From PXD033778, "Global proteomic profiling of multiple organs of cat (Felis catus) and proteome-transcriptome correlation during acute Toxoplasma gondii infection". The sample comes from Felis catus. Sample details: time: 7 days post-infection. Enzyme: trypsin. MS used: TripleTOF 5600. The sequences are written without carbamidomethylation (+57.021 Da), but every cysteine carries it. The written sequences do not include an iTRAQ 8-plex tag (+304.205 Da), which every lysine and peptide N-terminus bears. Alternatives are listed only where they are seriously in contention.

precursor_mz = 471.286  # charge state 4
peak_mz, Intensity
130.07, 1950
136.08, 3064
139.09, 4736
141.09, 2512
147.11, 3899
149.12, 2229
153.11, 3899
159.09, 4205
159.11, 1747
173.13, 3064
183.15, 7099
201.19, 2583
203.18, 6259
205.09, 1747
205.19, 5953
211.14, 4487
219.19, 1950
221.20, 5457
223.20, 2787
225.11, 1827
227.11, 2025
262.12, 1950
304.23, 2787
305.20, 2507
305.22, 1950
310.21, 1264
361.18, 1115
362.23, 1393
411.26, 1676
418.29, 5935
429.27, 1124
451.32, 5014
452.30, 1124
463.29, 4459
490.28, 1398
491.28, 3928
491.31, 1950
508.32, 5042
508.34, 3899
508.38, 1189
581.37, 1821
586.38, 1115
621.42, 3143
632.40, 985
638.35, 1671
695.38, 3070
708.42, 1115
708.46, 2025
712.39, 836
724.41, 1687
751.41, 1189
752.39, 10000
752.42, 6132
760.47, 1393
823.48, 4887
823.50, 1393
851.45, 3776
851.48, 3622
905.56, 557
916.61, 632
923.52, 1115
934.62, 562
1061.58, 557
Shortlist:
  WFGGVPLISLGK	high, 99%
Molecular formula: C77[13C]14H144N20[15N]2O20 | Intensity explained: 33% | Bond coverage: 10 of 11
Annotated peaks: 451.32 -> y1; 508.34 -> y2; 621.42 -> y3; 708.46 -> y4; 934.62 -> y6; 491.28 -> b1; 638.35 -> b2; 695.38 -> b3; 752.42 -> b4; 851.48 -> b5; 491.31 -> y2-NH3; 916.61 -> y6-H2O; 463.29 -> a1; 724.41 -> a4; 823.48 -> a5; 262.12 -> internal FGG; 361.18 -> internal FGGV; 411.26 -> internal PLIS; 581.37 -> internal PLISLG; 159.09 -> imm(W)